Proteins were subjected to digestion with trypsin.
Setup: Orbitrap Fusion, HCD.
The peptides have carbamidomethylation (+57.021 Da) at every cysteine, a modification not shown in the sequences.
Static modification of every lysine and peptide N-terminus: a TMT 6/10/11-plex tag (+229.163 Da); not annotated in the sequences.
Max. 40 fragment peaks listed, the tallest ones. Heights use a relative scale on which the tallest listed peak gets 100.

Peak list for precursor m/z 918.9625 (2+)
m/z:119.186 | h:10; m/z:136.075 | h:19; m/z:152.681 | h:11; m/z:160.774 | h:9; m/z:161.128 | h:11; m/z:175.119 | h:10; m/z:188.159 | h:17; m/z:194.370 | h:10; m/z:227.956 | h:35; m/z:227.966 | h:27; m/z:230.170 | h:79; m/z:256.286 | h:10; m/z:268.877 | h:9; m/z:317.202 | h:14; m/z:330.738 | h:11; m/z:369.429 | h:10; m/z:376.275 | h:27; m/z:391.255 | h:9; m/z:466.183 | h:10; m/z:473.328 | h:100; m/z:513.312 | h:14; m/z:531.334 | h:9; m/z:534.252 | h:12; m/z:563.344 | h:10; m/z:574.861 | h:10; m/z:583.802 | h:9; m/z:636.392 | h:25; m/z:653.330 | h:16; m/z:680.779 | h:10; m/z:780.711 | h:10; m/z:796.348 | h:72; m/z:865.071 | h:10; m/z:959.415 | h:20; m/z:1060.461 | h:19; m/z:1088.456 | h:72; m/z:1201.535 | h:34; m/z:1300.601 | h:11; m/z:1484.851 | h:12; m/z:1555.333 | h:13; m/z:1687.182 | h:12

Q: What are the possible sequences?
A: SCGFDYEIYPK
Confidence: 99%

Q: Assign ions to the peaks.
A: 136.075 (imm. Y); 230.170 (cleaved tag); 317.202 (b1); 376.275 (y1); 473.328 (y2); 534.252 (b3); 636.392 (y3); 796.348 (b5); 959.415 (b6); 1060.461 (a7); 1088.456 (b7); 1201.535 (b8)

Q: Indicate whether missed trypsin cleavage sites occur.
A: Count: 0.